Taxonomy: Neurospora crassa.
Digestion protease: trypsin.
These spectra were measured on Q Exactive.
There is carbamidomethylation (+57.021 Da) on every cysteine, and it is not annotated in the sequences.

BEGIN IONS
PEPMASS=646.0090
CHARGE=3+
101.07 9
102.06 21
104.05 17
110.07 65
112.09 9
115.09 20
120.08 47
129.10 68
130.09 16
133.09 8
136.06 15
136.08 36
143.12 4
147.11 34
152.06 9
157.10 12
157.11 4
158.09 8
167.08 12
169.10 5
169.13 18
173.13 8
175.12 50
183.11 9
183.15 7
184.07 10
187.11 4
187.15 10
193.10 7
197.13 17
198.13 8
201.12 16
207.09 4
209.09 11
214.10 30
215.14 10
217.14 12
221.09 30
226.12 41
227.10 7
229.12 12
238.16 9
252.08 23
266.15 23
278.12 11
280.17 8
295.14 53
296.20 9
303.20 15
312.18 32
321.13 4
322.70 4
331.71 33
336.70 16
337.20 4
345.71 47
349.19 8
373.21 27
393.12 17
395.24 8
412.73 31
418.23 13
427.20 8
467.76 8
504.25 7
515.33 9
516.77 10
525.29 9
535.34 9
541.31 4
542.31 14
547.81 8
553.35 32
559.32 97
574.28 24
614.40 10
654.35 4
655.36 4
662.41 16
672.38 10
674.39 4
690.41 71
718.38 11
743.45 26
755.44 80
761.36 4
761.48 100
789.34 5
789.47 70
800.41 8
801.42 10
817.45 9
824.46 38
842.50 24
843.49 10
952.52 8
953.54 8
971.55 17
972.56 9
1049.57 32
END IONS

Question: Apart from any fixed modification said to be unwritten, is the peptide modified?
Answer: Yes. To be listed: phosphorylation on S10.

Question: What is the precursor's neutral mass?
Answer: That works out to 1935.005 Da: (m/z − 1.00728) × 3.

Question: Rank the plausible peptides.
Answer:
  RPVISHVPQS[+79.9663]PVPSSIR (99%)

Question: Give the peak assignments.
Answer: 101.07 (immonium Q), 110.07 (immonium H), 112.09 (immonium R-NH3), 157.11 (y1-H2O+), 158.09 (y1-NH3+), 175.12 (y1+), 280.17 (y5++), 336.70 (b6-H2O++), 337.20 (b6-NH3++), 345.71 (b6++), 393.12 (int PQS[+79.9663]), 395.24 (b7++), 412.73 (y8-H3PO4++), 525.29 (y10-H3PO4++), 535.34 (b5-H2O+), 541.31 (y5-H2O+), 542.31 (b10-H3PO4++), 553.35 (b5+), 559.32 (y5+), 574.28 (y10++), 662.41 (a6+), 690.41 (b6+), 755.44 (y7+), 761.48 (a7+), 789.47 (b7+), 824.46 (y8-H3PO4+), 952.52 (y9-H3PO4+), 1049.57 (y10-H3PO4+)